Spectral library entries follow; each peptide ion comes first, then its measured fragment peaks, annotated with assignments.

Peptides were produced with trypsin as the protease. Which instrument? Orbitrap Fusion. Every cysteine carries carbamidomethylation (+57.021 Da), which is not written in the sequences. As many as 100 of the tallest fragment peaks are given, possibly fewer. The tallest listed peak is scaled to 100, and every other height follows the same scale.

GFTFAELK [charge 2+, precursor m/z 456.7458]
-----
[158.095 1.9]
[173.092 2.1] "int(AE-CO)"
[175.119 8.1]
[176.106 2.6]
[177.102 100.0] "a2"
[191.117 3.9] "int(FA-CO)"
[197.129 1.6]
[201.087 13.1] "int(AE)"
[203.117 7.9]
[205.079 2.4]
[205.097 20.1] "b2"
[215.139 3.1] "int(EL-CO)"
[219.112 14.8] "int(FA)"
[221.128 36.1] "int(FT-CO)"
[231.112 9.4] "int(FT-H2O)"
[242.185 3.9] "y2-H2O"
[243.133 2.8] "int(EL)"
[246.180 1.8]
[249.123 22.1] "int(FT)"
[249.159 3.8]
[259.107 3.0]
[260.139 3.0]
[260.196 38.5] "y2"
[288.133 3.1] "b3-H2O"
[302.148 2.8] "int(TFA-H2O)"
[306.146 2.9] "b3"
[320.160 18.6] "int(TFA)"
[330.146 2.9] "int(FAE-H2O)"
[348.155 16.3] "int(FAE)"
[371.227 18.6] "y3-H2O"
[389.239 6.9] "y3"
[407.206 6.3]
[431.194 2.3]
[449.204 10.7] "int(TFAE)"
[459.189 2.2]
[460.277 26.1] "y4"
[522.303 3.4]
[607.347 15.1] "y5"
[635.386 3.0]
[708.391 22.1] "y6"
[718.377 3.1]
[746.712 2.9]
[763.442 4.0]
[798.440 2.9]
-----
P(correct): 98%